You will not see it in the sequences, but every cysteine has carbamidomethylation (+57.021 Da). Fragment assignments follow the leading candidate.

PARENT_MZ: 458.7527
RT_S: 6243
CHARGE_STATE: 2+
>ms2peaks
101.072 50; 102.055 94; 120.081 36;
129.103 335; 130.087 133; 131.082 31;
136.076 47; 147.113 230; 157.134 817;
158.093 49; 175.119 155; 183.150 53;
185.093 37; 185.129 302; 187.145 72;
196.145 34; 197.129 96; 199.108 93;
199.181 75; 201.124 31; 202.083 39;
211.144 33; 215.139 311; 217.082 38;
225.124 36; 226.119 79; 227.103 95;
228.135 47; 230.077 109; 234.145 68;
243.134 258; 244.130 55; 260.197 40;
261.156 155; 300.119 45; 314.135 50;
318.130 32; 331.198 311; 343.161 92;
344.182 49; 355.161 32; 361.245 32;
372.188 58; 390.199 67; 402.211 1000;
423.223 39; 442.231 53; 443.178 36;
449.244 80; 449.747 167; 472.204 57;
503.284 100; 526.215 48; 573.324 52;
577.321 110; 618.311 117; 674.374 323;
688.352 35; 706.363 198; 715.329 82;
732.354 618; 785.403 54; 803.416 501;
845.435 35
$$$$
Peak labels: 147.113 y1 +K; 234.145 y2 +S; 331.198 y3 +P; 573.324 y5 +LE; 674.374 y6 +T; 803.416 y7 +E; 402.211 y7^2+; 243.134 b2 +IE; 344.182 b3 +T; 129.103 y1-18; 130.087 y1-17; 442.231 y4-18; 785.403 y7-18; 225.124 b2-18; 215.139 a2; 449.747 prec-18^2+; 185.093 PS internal; 199.108 EP-28 internal; 227.103 EP internal; 314.135 EPS internal; 102.055 E immonium
First choice: IETLEPSK
Match confidence: high
Precursor mass error: -0.5 ppm
Explained intensity: 49%
Order taken from the database: L4-E5
Likely interfering peptide: ALNDLENK, charge 2, m/z 458.74; its peaks: 185.129 b2; 261.156 y2; 390.199 y3; 503.284 y4; 618.311 y5; 732.354 y6; 845.435 y7

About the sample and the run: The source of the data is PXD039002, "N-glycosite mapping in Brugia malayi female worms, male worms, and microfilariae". Species: Brugia malayi. The sample: material: whole worms; time: adult male; treatment: PNGase F deglycosylation in 18O water; extract: total tryptic peptides (no enrichment). The protease used was trypsin. The spectra were recorded on Q Exactive.